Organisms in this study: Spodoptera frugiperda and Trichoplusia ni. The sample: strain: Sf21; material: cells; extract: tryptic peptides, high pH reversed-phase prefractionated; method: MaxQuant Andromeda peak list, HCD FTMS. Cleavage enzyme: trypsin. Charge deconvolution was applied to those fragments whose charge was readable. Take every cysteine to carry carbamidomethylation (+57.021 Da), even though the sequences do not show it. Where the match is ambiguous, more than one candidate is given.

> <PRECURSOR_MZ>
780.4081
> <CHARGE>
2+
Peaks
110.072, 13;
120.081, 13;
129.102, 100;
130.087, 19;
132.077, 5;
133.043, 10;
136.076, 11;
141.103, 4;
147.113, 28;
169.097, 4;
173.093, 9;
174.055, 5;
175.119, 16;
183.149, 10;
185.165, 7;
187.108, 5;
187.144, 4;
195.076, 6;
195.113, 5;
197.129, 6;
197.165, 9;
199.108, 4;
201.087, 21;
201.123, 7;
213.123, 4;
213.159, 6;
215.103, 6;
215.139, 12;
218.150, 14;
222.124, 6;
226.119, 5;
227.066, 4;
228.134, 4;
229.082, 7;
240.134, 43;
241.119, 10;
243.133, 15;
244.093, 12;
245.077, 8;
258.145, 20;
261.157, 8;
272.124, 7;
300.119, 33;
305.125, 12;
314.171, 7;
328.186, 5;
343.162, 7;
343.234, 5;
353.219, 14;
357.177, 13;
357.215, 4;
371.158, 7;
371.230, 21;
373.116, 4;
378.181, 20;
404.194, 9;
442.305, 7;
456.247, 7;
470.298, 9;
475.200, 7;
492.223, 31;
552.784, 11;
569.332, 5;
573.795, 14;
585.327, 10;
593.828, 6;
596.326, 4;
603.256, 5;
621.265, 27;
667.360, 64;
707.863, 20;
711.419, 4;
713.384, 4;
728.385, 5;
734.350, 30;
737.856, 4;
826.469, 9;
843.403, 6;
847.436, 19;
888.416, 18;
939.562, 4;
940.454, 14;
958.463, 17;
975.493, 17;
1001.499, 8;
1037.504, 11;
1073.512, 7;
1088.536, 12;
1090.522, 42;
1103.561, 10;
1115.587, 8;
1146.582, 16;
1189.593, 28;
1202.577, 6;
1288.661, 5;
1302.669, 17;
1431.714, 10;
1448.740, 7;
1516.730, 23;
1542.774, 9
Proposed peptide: KEIVDQLLENCAK [very high, 99%]
PTMs: only the fixed ones; Chemical formula: C66H114N18O23S; Monoisotopic mass: 1558.8025 Da; Error: -0.5 ppm; Matched intensity: 50%; Order not fixed by the main ion series: none
Interpreted peaks: y1-H2O (129.102), b2-H2O (240.134), y9 (1090.522), y4 (492.223), y6 (734.350), y10 (1189.593), y1 (147.113), y5 (621.265), b3 (371.230), y3 (378.181), b2 (258.145), y1-NH3 (130.087), y7 (847.436), y11 (1302.669), y8-NH3 (958.463), y8 (975.493), b3-H2O (353.219), y2 (218.150), int(DQL) (357.177), y12 (1431.714), b2-NH3 (241.119), b5 (585.327), imm. C(cam) (133.043), b4 (470.298), b7 (826.469), y2-NH3 (201.123), int(VDQ) (343.162), int(IVDQ) (456.247), y4-NH3 (475.200), a4 (442.305), a3 (343.234), y5-H2O (603.256), int(IVD) (328.186), b6 (713.384)